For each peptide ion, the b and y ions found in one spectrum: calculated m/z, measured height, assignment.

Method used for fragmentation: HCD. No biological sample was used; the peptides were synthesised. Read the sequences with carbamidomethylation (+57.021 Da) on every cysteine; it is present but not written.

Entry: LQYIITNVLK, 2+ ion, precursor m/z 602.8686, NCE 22
- 147.113=33 = y(1)
- 242.150=849 = b(2)
- 260.197=23 = y(2)
- 359.265=9 = y(3)
- 400.766=2 = y(7)++
- 405.213=217 = b(3)
- 473.308=34 = y(4)
- 482.297=30 = y(8)++
- 518.297=95 = b(4)
- 546.327=78 = y(9)++
- 574.356=125 = y(5)
- 631.381=31 = b(5)
- 687.440=242 = y(6)
- 732.429=9 = b(6)
- 800.524=247 = y(7)
- 846.472=3 = b(7)
- 945.540=15 = b(8)
- 963.587=1000 = y(8)
- 1058.625=14 = b(9)
- 1091.646=13 = y(9)

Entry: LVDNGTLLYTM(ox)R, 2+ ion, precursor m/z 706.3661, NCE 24
- 175.119=87 = y(1)
- 213.160=577 = b(2)
- 322.154=74 = y(2)
- 328.187=229 = b(3)
- 423.202=455 = y(3)
- 442.230=131 = b(4)
- 499.251=75 = b(5)
- 542.776=32 = y(9)++
- 586.265=930 = y(4)
- 600.290=393 = y(10)++
- 600.299=393 = b(6)
- 699.349=817 = y(5)
- 713.383=104 = b(7)
- 812.433=533 = y(6)
- 826.467=98 = b(8)
- 913.481=234 = y(7)
- 970.503=334 = y(8)
- 989.530=61 = b(9)
- 1084.546=224 = y(9)
- 1090.578=27 = b(10)
- 1199.573=1000 = y(10)
- 1298.641=33 = y(11)

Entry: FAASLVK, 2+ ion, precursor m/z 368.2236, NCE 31
- 147.113=367 = y(1)
- 219.113=394 = b(2)
- 246.181=412 = y(2)
- 290.150=27 = b(3)
- 359.265=117 = y(3)
- 377.182=26 = b(4)
- 446.297=206 = y(4)
- 517.334=941 = y(5)
- 588.372=1000 = y(6)

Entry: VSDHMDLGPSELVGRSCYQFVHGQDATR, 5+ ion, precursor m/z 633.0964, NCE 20
- 175.119=21 = y(1)
- 187.108=27 = b(2)
- 343.134=27 = b(6)++
- 347.204=24 = y(3)
- 392.688=35 = y(7)++
- 399.676=30 = b(7)++
- 428.187=69 = b(8)++
- 442.223=34 = y(8)++
- 476.713=54 = b(9)++
- 515.757=27 = y(9)++
- 520.229=104 = b(10)++
- 584.751=194 = b(11)++
- 590.289=20 = y(5)
- 594.609=481 = y(15)+++
- 627.632=1000 = y(16)+++
- 641.293=150 = b(12)++
- 647.311=58 = y(6)
- 661.318=36 = y(11)++
- 665.327=736 = y(17)+++
- 685.261=135 = b(6)
- 690.827=41 = b(13)++
- 708.341=509 = y(18)+++
- 737.352=604 = y(19)+++
- 769.703=481 = y(20)+++
- 784.370=79 = y(7)
- 788.710=222 = y(21)+++
- 798.345=231 = b(7)
- 826.405=41 = y(22)+++
- 855.367=659 = b(8)
- 1168.494=74 = b(11)

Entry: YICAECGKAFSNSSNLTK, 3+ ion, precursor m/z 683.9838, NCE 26
- 147.113=14 = y(1)
- 248.160=16 = y(2)
- 277.155=96 = b(2)
- 361.245=3 = y(3)
- 437.185=43 = b(3)
- 475.287=4 = y(4)
- 508.222=4 = b(4)
- 527.228=9 = b(9)++
- 562.320=14 = y(5)
- 627.328=21 = y(12)++
- 649.352=17 = y(6)
- 707.343=74 = y(13)++
- 763.394=29 = y(7)
- 771.865=109 = y(14)++
- 807.383=223 = y(15)++
- 850.427=56 = y(8)
- 887.398=1000 = y(16)++
- 943.940=67 = y(17)++
- 997.495=28 = y(9)
- 1053.449=11 = b(9)
- 1068.532=37 = y(10)
- 1253.648=9 = y(12)

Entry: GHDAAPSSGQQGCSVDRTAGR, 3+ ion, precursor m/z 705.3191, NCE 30
- 175.119=24 = y(1)
- 195.088=271 = b(2)
- 280.667=150 = y(5)++
- 310.115=155 = b(3)
- 381.152=120 = b(4)
- 452.189=429 = b(5)
- 560.326=44 = y(5)
- 739.842=29 = y(14)++
- 783.358=45 = y(15)++
- 831.884=1000 = y(16)++
- 867.403=251 = y(17)++
- 902.921=338 = y(18)++
- 960.435=411 = y(19)++
- 1554.624=34 = b(16)

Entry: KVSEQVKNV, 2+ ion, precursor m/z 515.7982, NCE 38
- 118.086=140 = y(1)
- 228.171=689 = b(2)
- 232.129=646 = y(2)
- 315.203=148 = b(3)
- 360.224=1000 = y(3)
- 457.259=150 = b(8)++
- 459.293=240 = y(4)
- 572.304=408 = b(5)
- 587.351=88 = y(5)
- 671.372=803 = b(6)
- 799.467=358 = b(7)
- 803.426=436 = y(7)
- 902.494=142 = y(8)

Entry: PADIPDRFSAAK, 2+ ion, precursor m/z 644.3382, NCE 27
- 147.113=277 = y(1)
- 169.097=152 = b(2)
- 218.150=96 = y(2)
- 284.124=728 = b(3)
- 289.187=47 = y(3)
- 397.208=318 = b(4)
- 446.238=45 = y(8)++
- 502.780=412 = y(9)++
- 523.287=48 = y(5)
- 535.767=78 = b(10)++
- 560.293=128 = y(10)++
- 571.285=127 = b(11)++
- 595.812=84 = y(11)++
- 679.389=70 = y(6)
- 891.468=1000 = y(8)
- 1004.552=152 = y(9)
- 1070.526=177 = b(10)
- 1119.579=182 = y(10)
- 1141.564=204 = b(11)
- 1190.616=163 = y(11)

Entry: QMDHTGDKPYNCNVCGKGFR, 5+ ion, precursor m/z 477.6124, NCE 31
- 175.119=372 = y(1)
- 254.156=50 = y(4)++
- 282.666=165 = y(5)++
- 322.187=78 = y(2)
- 362.682=727 = y(6)++
- 366.504=147 = y(9)+++
- 379.209=1000 = y(3)
- 412.216=477 = y(7)++
- 469.237=507 = y(8)++
- 491.224=378 = y(12)+++
- 549.253=693 = y(9)++
- 564.325=838 = y(5)
- 591.272=317 = y(15)+++
- 606.274=325 = y(10)++
- 624.954=440 = y(16)+++
- 644.275=166 = b(11)++
- 687.806=242 = y(11)++
- 724.356=887 = y(6)
- 736.332=658 = y(12)++
- 737.312=202 = b(19)+++
- 823.424=123 = y(7)
- 937.467=70 = y(8)
- 1097.498=54 = y(9)

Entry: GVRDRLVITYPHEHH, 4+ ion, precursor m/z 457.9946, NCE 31
- 156.077=929 = y(1)
- 157.097=13 = b(2)
- 280.122=65 = y(4)++
- 292.667=94 = b(5)++
- 293.136=104 = y(2)
- 313.198=12 = b(3)
- 328.649=298 = y(5)++
- 337.542=12 = b(9)+++
- 349.209=14 = b(6)++
- 398.743=86 = b(7)++
- 410.180=20 = y(6)++
- 422.178=191 = y(3)
- 428.225=81 = b(4)
- 455.285=195 = b(8)++
- 460.704=23 = y(7)++
- 467.918=42 = y(11)+++
- 469.933=139 = b(12)+++
- 505.809=691 = b(9)++
- 512.948=162 = b(13)+++
- 517.246=35 = y(8)++
- 558.634=374 = b(14)+++
- 559.237=185 = y(4)
- 587.341=1000 = b(10)++
- 635.867=98 = b(11)++
- 656.290=213 = y(5)
- 704.396=235 = b(12)++
- 768.918=421 = b(13)++
- 819.353=9 = y(6)
- 920.401=16 = y(7)

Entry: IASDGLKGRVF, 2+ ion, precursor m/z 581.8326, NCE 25
- 166.086=33 = y(1)
- 185.128=268 = b(2)
- 265.155=28 = y(2)
- 272.160=48 = b(3)
- 303.690=9 = y(5)++
- 387.187=162 = b(4)
- 388.742=277 = y(7)++
- 421.256=14 = y(3)
- 444.209=84 = b(5)
- 446.256=132 = y(8)++
- 449.759=154 = b(9)++
- 478.277=312 = y(4)
- 489.772=1000 = y(9)++
- 499.293=290 = b(10)++
- 525.291=729 = y(10)++
- 557.293=86 = b(6)
- 606.372=261 = y(5)
- 685.388=37 = b(7)
- 719.456=40 = y(6)
- 776.478=198 = y(7)
- 891.505=55 = y(8)
- 898.510=11 = b(9)
- 978.537=189 = y(9)
- 1049.574=36 = y(10)